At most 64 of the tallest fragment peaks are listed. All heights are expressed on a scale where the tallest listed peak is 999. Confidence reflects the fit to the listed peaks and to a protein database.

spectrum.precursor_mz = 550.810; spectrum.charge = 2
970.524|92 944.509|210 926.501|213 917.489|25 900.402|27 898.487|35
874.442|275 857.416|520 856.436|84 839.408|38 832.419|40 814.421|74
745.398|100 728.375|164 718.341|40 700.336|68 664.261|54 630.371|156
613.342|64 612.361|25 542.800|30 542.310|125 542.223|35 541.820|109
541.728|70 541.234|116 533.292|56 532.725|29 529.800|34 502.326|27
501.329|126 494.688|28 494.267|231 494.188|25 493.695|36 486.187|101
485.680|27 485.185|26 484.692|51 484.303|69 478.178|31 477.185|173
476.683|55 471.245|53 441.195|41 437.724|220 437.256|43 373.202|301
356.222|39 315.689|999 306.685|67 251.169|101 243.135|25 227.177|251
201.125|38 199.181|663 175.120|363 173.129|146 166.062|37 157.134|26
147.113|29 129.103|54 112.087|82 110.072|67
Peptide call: LIEDEGLRR, very high
Mods: none; Formula: C46H81N15O16; Theoretical neutral mass: 1099.5986 Da; Intensity explained: 69%; Backbone bonds with an ion: 6 of 8; From protein: (Fe-S)-binding protein (C3Y92_01880, A0A4P6HGJ0)
Labelled peaks: 112.087 -> immonium R-NH3, 175.120 -> y1, 199.181 -> a2, 227.177 -> b2, 243.135 -> internal IE, 251.169 -> y4^2, 306.685 -> y5-H2O^2, 315.689 -> y5^2, 356.222 -> b3, 373.202 -> y6^2, 437.724 -> y7^2, 471.245 -> b4, 484.303 -> y4-NH3, 494.267 -> y8^2, 501.329 -> y4, 612.361 -> y5-H2O, 613.342 -> y5-NH3, 630.371 -> y5, 728.375 -> y6-NH3, 745.398 -> y6, 856.436 -> y7-H2O, 857.416 -> y7-NH3, 874.442 -> y7, 926.501 -> b8

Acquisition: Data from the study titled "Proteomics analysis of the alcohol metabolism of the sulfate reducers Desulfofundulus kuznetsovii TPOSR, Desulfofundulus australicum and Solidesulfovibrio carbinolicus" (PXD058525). Experimental condition: material: cells; genotype: wild type; treatment: electron donor: methanol; dose: 20 mM; medium: sulfate basal medium with cobalt and vitamin B12; time: mid-exponential phase. Peptides were generated by digestion with trypsin. The fragmentation method was HCD, and the measurements were made on Orbitrap Exploris 480.